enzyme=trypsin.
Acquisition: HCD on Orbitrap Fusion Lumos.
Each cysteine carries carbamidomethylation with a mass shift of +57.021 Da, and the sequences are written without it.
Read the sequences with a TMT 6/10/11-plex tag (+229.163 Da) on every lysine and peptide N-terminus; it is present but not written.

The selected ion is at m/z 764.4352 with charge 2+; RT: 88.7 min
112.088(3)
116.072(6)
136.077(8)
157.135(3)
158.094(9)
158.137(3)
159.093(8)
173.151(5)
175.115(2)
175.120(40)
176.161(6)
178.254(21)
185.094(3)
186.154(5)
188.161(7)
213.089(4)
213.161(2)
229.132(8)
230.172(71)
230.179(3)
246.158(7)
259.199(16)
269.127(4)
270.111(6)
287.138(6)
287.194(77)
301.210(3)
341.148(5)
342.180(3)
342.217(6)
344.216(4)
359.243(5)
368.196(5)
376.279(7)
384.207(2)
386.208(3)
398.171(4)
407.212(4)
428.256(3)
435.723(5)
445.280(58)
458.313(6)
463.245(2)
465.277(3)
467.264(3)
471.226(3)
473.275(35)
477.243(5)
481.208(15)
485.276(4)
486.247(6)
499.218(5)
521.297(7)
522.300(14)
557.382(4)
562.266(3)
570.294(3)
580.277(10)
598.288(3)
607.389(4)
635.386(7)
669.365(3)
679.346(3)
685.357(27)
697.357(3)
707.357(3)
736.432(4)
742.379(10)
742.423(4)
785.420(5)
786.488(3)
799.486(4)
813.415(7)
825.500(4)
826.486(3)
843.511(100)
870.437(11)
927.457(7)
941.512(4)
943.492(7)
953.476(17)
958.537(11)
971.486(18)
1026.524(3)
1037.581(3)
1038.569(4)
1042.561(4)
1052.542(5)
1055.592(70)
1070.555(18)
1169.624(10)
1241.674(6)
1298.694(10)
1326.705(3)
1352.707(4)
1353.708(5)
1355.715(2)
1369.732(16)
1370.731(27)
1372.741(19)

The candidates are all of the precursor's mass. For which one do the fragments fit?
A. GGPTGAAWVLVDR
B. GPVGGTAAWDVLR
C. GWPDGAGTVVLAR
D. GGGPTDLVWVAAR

The answer is C.

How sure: 99%
Annotated peaks:
imm(R-NH3)	112.088
y1-NH3	158.094
imm(W)	159.093
y1	175.120
internal-PD-CO	185.094
internal-PD	213.089
internal-VL	213.161
y2-NH3	229.132
intact tag	230.172
y2	246.158
a1	259.199
internal-PDG	270.111
internal-GAGT	287.138
b1	287.194
internal-PDGA	341.148
y3-NH3	342.217
y3	359.243
internal-PDGAG	398.171
a2	445.280
y4	458.313
b2	473.275
internal-PDGAGT	499.218
y5	557.382
b4	685.357
b5	742.379
a6	785.420
y8	786.488
b6	813.415
y9-H2O	825.500
y9-NH3	826.486
y9	843.511
b7	870.437
y10-NH3	941.512
a8	943.492
b8-H2O	953.476
y10	958.537
b8	971.486
y11-H2O	1037.581
y11-NH3	1038.569
a9	1042.561
b9-H2O	1052.542
y11	1055.592
b9	1070.555
b10	1169.624
y12	1241.674